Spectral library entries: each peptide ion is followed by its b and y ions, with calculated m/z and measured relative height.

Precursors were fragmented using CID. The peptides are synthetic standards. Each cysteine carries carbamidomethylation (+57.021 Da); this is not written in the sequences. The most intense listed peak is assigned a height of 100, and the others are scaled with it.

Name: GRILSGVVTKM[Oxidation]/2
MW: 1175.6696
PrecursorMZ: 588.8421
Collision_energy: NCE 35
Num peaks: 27
166.053 1 y1
214.130 2 b2
264.169 1 b5^2
294.148 12 y2
297.170 1 y5^2
327.214 1 b3
342.214 2 b7^2
369.197 1 y7^2
391.748 1 b8^2
395.196 24 y3
440.298 6 b4
442.272 5 b9^2
482.281 1 y9^2
494.264 11 y4
506.319 5 b10^2
527.330 5 b5
560.331 1 y10^2
584.352 1 b6
593.333 1 y5
650.354 3 y6
683.420 34 b7
737.386 5 y7
782.488 100 b8
850.470 1 y8
883.536 66 b9
963.554 2 y9
1011.631 33 b10

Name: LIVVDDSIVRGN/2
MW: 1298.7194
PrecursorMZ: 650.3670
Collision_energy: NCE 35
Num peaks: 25
190.082 3 y2
227.175 40 b2
326.244 40 b3
346.183 58 y3
425.312 20 b4
445.252 61 y4
487.749 2 y9^2
537.283 40 y10^2
540.339 16 b5
555.830 54 b10^2
558.336 19 y5
584.340 33 b11^2
593.825 5 y11^2
645.368 2 y6
655.366 3 b6
742.398 14 b7
760.395 30 y7
855.482 30 b8
875.422 89 y8
954.551 40 b9
974.490 82 y9
1073.559 100 y10
1110.652 46 b10
1167.673 7 b11
1186.643 1 y11

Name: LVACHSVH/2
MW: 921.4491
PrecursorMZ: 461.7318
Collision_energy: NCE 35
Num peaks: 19
156.077 14 y1
213.160 19 b2
240.122 1 y4^2
255.145 2 y2
284.197 4 b3
291.147 1 b5^2
320.137 2 y5^2
342.177 6 y3
355.656 74 y6^2
384.197 2 b7^2
405.190 26 y7^2
444.228 13 b4
479.236 12 y4
581.286 5 b5
639.267 16 y5
668.318 2 b6
710.304 100 y6
767.387 23 b7
809.372 3 y7

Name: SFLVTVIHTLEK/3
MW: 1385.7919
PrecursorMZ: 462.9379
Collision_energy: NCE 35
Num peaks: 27
138.581 1 y2^2
147.113 1 y1
195.123 1 y3^2
235.108 12 b2
276.155 1 y2
314.177 1 y5^2
348.192 4 b3
370.719 1 y6^2
389.239 1 y3
420.253 1 y7^2
447.260 2 b4
449.263 1 b8^2
470.777 5 y8^2
490.287 1 y4
520.311 17 y9^2
548.308 1 b5
576.853 100 y10^2
627.346 1 y5
647.376 1 b6
650.387 1 y11^2
740.430 1 y6
760.460 1 b7
839.499 1 y7
897.519 1 b8
940.546 1 y8
998.567 1 b9
1111.651 1 b10

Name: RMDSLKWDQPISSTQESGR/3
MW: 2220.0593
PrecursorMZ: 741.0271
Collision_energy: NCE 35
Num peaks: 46
232.140 1 y2
288.149 3 b2
302.150 5 b5^2
319.172 6 y3
339.164 2 y6^2
366.197 1 b6^2
403.176 14 b3
426.196 3 y8^2
448.215 6 y4
459.237 8 b7^2
482.738 2 y9^2
490.208 4 b4
516.750 30 b8^2
531.265 20 y10^2
576.274 8 y5
580.779 13 b9^2
595.294 5 y11^2
603.292 36 b5
629.306 8 b10^2
677.321 25 y6
685.848 18 b11^2
729.364 23 b12^2
731.387 29 b6
764.353 27 y7
772.880 3 b13^2
809.895 5 y14^2
823.404 2 b14^2
851.385 80 y8
866.437 3 y15^2
887.433 3 b15^2
909.953 16 y16^2
917.466 3 b7
951.954 5 b16^2
964.469 20 y9
967.466 4 y17^2
995.470 3 b17^2
1023.981 2 b18^2
1032.493 25 b8
1061.522 100 y10
1160.552 24 b9
1189.581 13 y11
1257.604 1 b10
1304.608 6 y12
1370.688 1 b11
1457.721 1 b12
1490.687 1 y13

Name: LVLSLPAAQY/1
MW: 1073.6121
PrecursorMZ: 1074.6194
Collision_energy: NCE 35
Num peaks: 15
310.140 1 y2
326.244 1 b3
381.177 2 y3
413.276 1 b4
452.214 2 y4
526.360 3 b5
549.267 100 y5
623.413 1 b6
662.351 10 y6
694.450 1 b7
749.383 7 y7
765.487 5 b8
862.467 10 y8
893.545 22 b9
961.535 1 y9

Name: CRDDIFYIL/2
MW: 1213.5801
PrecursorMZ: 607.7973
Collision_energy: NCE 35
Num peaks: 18
245.186 8 y2
274.100 1 b4^2
317.139 1 b2
404.176 1 b6^2
408.249 2 y3
432.166 1 b3
485.708 30 b7^2
542.250 100 b8^2
547.193 1 b4
555.318 2 y4
660.277 4 b5
668.402 1 y5
783.429 1 y6
807.345 6 b6
898.456 1 y7
970.409 31 b7
1054.557 1 y8
1083.493 3 b8

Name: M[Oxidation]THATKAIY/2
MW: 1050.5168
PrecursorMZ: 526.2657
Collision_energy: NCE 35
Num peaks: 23
182.081 19 y1
229.097 1 b4^2
249.090 6 b2
295.165 17 y2
298.176 5 y5^2
333.695 1 y6^2
343.668 4 b6^2
366.202 2 y3
379.187 21 b7^2
386.149 9 b3
402.224 68 y7^2
435.729 100 b8^2
452.748 6 y8^2
457.186 12 b4
494.297 80 y4
558.234 10 b5
595.345 14 y5
666.382 18 y6
686.329 20 b6
757.366 31 b7
803.441 17 y7
870.450 25 b8
904.489 2 y8

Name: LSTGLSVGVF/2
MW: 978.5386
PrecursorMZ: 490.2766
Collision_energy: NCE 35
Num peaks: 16
166.086 27 y1
201.123 4 b2
265.155 5 y2
302.171 1 b3
322.176 6 y3
359.193 7 b4
421.245 6 y4
472.277 100 b5
508.277 65 y5
559.309 8 b6
621.361 3 y6
658.377 9 b7
715.398 2 b8
779.430 2 y8
814.467 34 b9
866.462 3 y9

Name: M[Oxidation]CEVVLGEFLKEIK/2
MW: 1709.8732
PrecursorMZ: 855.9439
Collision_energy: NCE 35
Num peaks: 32
260.197 5 y2
308.073 16 b2
389.239 12 y3
437.116 25 b3
482.279 1 y8^2
517.334 10 y4
536.184 33 b4
588.355 3 y10^2
630.419 8 y5
635.253 20 b5
637.890 2 y11^2
661.828 2 b11^2
702.411 6 y12^2
726.349 33 b12^2
748.337 19 b6
777.487 19 y6
782.426 6 y13^2
782.891 8 b13^2
805.358 7 b7
906.529 14 y7
934.401 9 b8
963.551 100 y8
1076.635 83 y9
1081.469 7 b9
1175.703 64 y10
1194.553 14 b10
1274.772 24 y11
1322.648 4 b11
1403.814 11 y12
1451.691 21 b12
1563.845 2 y13
1564.775 12 b13

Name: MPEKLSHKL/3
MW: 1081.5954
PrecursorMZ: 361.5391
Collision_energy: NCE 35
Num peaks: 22
132.102 1 y1
199.132 1 y3^2
229.101 1 b2
242.648 1 y4^2
243.623 1 b4^2
260.197 1 y2
299.190 1 y5^2
300.165 1 b5^2
343.681 1 b6^2
358.143 1 b3
397.256 1 y3
412.210 1 b7^2
427.758 2 y7^2
476.258 100 b8^2
476.285 100 y8^2
484.288 1 y4
486.238 4 b4
597.372 1 y5
599.322 1 b5
686.354 1 b6
725.467 1 y6
854.509 1 y7

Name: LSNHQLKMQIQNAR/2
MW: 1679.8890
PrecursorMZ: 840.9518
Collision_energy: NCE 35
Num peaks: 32
246.156 1 y2
315.166 1 b3
360.199 5 y3
411.235 1 b7^2
452.225 12 b4
488.258 26 y4
551.313 1 y9^2
580.284 37 b5
597.327 3 b10^2
601.342 25 y5
615.343 6 y10^2
661.356 3 b11^2
683.872 58 y11^2
693.368 46 b6
718.377 4 b12^2
729.400 47 y6
740.894 36 y12^2
753.896 7 b13^2
784.410 22 y13^2
821.463 24 b7
860.441 100 y7
952.503 10 b8
988.536 81 y8
1080.562 13 b9
1101.620 85 y9
1193.646 20 b10
1229.678 42 y10
1321.704 8 b11
1366.737 3 y11
1435.747 2 b12
1480.780 1 y12
1506.785 7 b13

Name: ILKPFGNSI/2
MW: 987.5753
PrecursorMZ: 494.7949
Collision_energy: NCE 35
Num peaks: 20
219.134 5 y2
227.175 30 b2
300.199 1 b5^2
328.710 1 b6^2
333.177 1 y3
355.270 8 b3
381.711 1 y7^2
385.732 1 b7^2
390.198 1 y4
429.248 11 b8^2
438.253 3 y8^2
452.323 1 b4
537.267 1 y5
599.392 4 b5
634.320 49 y6
656.413 2 b6
762.414 100 y7
770.456 7 b7
857.488 7 b8
875.499 9 y8